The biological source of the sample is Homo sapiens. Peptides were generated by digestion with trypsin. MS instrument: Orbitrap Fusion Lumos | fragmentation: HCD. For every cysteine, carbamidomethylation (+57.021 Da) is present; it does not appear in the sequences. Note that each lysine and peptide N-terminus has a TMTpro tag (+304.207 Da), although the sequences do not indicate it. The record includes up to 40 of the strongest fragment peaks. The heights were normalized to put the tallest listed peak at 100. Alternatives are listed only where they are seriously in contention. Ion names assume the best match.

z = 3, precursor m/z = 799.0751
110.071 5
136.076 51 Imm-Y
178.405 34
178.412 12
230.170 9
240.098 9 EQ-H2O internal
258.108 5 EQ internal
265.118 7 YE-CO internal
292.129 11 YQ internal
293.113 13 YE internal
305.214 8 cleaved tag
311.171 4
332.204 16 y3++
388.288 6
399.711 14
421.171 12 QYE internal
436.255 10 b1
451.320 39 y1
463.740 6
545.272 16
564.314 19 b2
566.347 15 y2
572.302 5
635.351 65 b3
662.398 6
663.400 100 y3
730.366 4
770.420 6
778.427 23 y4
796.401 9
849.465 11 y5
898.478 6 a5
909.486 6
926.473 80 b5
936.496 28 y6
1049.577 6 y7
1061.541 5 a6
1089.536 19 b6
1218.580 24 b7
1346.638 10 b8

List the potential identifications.
MQAYQYEQISADPDK
P(correct): 99%
Alternative assignments: -